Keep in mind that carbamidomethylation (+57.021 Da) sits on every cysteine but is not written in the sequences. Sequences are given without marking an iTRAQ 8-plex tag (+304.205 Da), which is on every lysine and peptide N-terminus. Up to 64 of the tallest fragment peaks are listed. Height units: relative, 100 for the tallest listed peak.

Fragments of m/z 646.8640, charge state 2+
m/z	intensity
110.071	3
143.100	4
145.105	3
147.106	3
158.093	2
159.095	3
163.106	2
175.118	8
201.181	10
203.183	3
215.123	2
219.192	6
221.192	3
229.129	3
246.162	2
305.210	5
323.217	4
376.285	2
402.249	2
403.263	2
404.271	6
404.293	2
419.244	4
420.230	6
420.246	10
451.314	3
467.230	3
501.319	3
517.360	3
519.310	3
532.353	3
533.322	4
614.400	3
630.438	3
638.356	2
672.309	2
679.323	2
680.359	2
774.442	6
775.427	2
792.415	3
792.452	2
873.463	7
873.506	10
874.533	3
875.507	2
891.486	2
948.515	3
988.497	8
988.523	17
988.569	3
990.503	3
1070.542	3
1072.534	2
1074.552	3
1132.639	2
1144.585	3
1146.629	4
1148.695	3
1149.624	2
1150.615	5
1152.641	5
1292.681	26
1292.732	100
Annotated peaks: 175.118 = y1 +R, 402.249 = y4 +GVA, 501.319 = y5 +V, 614.400 = y6 +I, 774.442 = y7 +C, 873.506 = y8 +V, 420.246 = b1 +D, 519.310 = b2 +V, 792.415 = b4 +CI, 891.486 = b5 +V, 948.515 = b6 +G, 158.093 = y1-NH3, 229.129 = y2-NH3, 873.463 = b5-H2O, 638.356 = precursor-NH3²⁺, 1292.732 = precursor
First choice: DVCIVGVAR
How sure: 99%
Modifications: only the fixed ones; Precursor mass error: -7.0 ppm; Share of listed intensity explained: 46%; Precursor neutral mass: 1291.713 Da; Order not shown by the fragments: V7-A8

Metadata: The origin of the sample is Arachis hypogaea. Recorded for this sample: run type: fraction series; material: shell; extract: high-pH reversed-phase peptide fraction; itraq channels: mixed treatment conditions. Protein cleavage by trypsin. The mass spectrometer used for acquisition was TripleTOF 5600.